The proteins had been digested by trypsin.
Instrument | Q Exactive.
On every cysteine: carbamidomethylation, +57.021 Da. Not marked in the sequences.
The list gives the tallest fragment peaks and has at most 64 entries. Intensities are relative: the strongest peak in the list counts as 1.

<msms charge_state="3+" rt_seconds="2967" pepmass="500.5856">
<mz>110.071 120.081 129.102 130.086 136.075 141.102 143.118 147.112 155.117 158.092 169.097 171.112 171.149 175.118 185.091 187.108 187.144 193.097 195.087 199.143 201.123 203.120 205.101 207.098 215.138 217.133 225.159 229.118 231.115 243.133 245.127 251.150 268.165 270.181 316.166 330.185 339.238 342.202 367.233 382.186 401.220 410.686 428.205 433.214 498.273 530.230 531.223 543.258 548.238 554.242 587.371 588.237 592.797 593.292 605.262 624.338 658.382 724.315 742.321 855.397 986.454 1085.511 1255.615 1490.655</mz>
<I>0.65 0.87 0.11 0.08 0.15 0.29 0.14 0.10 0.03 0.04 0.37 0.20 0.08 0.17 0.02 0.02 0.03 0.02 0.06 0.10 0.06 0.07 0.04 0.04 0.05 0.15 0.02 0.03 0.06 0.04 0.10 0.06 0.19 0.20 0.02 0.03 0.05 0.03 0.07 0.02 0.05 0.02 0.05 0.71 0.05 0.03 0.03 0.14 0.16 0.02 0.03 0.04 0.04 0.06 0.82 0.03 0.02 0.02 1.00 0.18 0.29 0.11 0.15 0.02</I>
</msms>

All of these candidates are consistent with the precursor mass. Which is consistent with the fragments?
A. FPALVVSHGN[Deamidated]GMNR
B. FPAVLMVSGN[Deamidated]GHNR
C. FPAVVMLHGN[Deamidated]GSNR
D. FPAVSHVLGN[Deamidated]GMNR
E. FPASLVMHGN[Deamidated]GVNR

Answer: C

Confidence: secure
Identified fragments: 175.118 y1; 433.214 y4; 548.238 y5; 605.262 y6; 742.321 y7; 855.397 y8; 428.205 y8²⁺; 986.454 y9; 1085.511 y10; 543.258 y10²⁺; 592.797 y11²⁺; 1255.615 y12; 245.127 b2; 316.166 b3; 158.092 y1-NH3; 530.230 y5-H2O; 588.237 y6-NH3; 724.315 y7-H2O; 217.133 a2; 141.102 internal-PA-CO; 143.118 internal-AV-CO; 169.097 internal-PA; 171.112 internal-AV; 171.149 internal-VV-CO; 195.087 internal-HG; 199.143 internal-VV; 203.120 internal-VM-CO; 231.115 internal-VM; 251.150 internal-LH; 268.165 internal-PAV; 270.181 internal-AVV; 330.185 internal-VVM; 367.233 internal-PAVV; 401.220 internal-AVVM; 498.273 internal-PAVVM; 110.071 imm(H); 120.081 imm(F)